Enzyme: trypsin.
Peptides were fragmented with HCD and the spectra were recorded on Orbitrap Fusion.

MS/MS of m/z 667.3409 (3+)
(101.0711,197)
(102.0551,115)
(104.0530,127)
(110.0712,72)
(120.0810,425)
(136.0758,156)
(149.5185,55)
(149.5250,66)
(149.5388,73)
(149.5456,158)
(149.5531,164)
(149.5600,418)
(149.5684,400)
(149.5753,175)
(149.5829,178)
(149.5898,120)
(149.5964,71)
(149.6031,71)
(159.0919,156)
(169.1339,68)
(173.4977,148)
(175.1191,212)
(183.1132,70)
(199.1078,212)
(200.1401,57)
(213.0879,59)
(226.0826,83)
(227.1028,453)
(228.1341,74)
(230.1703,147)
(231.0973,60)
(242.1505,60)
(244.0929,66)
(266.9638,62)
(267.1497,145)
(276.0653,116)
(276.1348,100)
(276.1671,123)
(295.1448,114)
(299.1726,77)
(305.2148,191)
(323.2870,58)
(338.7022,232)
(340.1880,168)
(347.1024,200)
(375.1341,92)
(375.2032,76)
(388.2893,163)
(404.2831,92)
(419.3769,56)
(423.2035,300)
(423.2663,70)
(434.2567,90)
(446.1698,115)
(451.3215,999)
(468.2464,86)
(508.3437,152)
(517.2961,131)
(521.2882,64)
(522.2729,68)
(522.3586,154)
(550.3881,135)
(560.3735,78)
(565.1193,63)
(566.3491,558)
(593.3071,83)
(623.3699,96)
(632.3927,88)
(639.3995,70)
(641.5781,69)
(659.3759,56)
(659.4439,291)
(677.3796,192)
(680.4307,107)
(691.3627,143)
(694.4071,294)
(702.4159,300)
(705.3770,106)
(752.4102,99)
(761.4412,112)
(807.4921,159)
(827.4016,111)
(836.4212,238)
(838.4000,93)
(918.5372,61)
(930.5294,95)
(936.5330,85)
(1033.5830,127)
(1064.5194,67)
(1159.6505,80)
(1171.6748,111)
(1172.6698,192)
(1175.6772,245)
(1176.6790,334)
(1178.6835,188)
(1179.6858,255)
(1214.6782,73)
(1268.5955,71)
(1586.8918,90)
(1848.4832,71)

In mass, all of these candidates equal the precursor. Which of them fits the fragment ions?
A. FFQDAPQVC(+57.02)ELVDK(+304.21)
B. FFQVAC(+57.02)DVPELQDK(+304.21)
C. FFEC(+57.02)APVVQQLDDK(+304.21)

Answer: B

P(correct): 99%
Interpreted peaks: y1 451.32 | y2 566.35 | y3 694.41 | y4 807.49 | y5 936.53 | y6 1033.58 | y6²⁺ 517.30 | b2 295.14 | b3 423.20 | b4 522.27 | b5 593.31 | y3-NH3 677.38 | y3-H2O²⁺ 338.70 | a2 267.15 | internal QVA 299.17 | internal PEL 340.19 | internal AC(+57.02)D 347.10 | internal C(+57.02)DV 375.13 | internal FQV 375.20 | internal VAC(+57.02)D 446.17 | internal PELQ 468.25 | imm Q 101.07 | imm E 102.06 | imm F 120.08 | intact tag 305.21